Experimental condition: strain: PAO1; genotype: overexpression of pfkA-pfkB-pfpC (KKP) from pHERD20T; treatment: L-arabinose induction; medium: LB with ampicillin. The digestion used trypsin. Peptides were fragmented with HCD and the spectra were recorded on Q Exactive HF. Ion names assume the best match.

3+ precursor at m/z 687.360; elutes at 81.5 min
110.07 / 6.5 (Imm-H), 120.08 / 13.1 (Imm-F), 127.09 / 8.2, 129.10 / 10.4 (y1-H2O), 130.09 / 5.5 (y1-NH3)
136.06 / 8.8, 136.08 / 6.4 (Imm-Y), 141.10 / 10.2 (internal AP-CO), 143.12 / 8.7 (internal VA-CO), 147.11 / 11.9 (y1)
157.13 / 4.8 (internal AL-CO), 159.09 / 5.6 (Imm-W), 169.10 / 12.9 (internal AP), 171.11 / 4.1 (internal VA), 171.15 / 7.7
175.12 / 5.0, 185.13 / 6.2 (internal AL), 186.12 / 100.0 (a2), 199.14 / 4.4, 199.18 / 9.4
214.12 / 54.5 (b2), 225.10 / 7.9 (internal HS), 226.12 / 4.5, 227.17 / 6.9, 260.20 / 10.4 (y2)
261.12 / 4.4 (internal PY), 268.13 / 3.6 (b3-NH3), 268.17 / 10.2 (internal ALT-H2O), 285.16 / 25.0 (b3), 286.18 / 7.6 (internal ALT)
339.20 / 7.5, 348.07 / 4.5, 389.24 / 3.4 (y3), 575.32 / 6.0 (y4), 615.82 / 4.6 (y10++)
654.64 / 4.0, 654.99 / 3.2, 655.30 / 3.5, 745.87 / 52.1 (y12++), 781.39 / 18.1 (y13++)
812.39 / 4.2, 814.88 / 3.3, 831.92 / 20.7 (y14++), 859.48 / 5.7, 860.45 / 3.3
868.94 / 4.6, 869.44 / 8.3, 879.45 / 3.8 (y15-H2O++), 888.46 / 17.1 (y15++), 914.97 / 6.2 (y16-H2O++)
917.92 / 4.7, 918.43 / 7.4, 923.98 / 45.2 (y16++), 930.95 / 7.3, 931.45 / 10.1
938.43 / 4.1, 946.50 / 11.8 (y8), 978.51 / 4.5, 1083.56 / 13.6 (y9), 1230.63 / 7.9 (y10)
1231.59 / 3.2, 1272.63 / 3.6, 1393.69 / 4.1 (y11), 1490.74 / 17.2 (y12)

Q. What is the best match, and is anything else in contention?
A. NVALTAPYFHSGQVWELK
Chance of being right: 99%
Next best: -